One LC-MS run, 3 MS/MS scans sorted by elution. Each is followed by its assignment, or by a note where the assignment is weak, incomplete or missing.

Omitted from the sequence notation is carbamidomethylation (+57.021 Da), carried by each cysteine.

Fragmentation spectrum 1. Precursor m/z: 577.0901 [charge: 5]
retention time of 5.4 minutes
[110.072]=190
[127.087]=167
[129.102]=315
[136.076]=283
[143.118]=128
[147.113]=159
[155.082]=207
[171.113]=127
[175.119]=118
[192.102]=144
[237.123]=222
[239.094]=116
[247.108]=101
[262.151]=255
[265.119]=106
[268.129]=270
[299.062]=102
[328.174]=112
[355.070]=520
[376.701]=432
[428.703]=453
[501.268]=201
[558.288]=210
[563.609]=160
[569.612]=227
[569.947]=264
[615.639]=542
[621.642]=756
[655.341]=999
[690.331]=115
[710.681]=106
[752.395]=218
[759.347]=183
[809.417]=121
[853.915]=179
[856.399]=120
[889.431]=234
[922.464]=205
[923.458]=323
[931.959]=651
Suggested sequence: EGGKGPRGETGPAGRP(+15.99)GEVGPP(+15.99)GPPGPAGEK [25%]
Annotated peaks: {"127.087": "int(GP-CO)", "129.102": "y1-H2O", "147.113": "y1", "155.082": "int(GP)", "268.129": "int(GPP(+15.99))", "328.174": "y7²⁺", "376.701": "y8²⁺", "501.268": "y5", "558.288": "y6", "569.612": "b18³⁺", "569.947": "b18³⁺ iso1", "621.642": "b20³⁺", "655.341": "y7", "710.681": "b23³⁺", "752.395": "y8", "809.417": "y9", "853.915": "b18²⁺", "922.464": "y10", "931.959": "b20²⁺"}

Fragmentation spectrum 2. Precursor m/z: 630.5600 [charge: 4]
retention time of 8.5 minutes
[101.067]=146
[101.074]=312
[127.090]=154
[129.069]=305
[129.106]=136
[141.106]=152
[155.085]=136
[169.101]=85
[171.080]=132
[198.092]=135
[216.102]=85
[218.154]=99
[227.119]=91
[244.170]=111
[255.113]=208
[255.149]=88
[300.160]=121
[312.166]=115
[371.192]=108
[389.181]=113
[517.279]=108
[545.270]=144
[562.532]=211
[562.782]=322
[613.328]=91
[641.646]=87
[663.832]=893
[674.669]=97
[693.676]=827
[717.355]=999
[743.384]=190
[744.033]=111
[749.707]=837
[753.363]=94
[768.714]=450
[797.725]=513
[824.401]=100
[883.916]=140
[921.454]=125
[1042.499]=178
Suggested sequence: GASGPAGVRGPNGDAGRP(+15.99)GEP(+15.99)GLMGPR [35%]
Annotated peaks: {"312.166": "y3-NH3", "641.646": "y19³⁺", "663.832": "y13²⁺", "674.669": "y20³⁺", "693.676": "y21³⁺", "717.355": "y22³⁺", "743.384": "y7", "749.707": "y23³⁺", "768.714": "y24³⁺", "797.725": "y25³⁺", "824.401": "b19²⁺", "883.916": "y18²⁺", "1042.499": "y10"}

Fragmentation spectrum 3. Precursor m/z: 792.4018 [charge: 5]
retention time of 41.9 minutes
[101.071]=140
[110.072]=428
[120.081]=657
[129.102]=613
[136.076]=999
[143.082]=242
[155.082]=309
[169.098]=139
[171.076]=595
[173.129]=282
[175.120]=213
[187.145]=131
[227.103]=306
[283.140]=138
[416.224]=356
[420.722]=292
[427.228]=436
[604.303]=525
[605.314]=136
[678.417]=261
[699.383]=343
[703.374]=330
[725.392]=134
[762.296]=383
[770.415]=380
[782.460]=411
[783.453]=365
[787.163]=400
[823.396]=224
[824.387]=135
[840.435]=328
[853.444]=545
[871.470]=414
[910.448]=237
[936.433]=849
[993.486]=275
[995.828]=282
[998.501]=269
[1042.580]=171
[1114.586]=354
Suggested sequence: TSRAPSVATVGSICDLNLKIPEINSSDMSAHVTSPSGR isolated at M+3 [90%]
Annotated peaks: {"110.072": "Imm-H", "169.098": "int(AP)", "171.076": "b2-H2O", "175.120": "y1", "227.103": "int(PE)", "416.224": "b4", "420.722": "y8²⁺", "427.228": "b9-H2O²⁺", "604.303": "y6", "699.383": "b7", "703.374": "y7", "770.415": "b8", "823.396": "y16²⁺", "840.435": "y8", "853.444": "b9-H2O", "871.470": "b9", "936.433": "y18²⁺", "995.828": "y28³⁺", "998.501": "y10", "1042.580": "b20²⁺", "1114.586": "b12"}

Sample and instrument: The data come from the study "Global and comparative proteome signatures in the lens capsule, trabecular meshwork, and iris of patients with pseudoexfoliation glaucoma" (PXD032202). Species of origin: Homo sapiens. Experimental condition: clinical group: pseudoexfoliation glaucoma. Proteins were proteolysed with trypsin. Instrument = Q Exactive; fragmentation = HCD.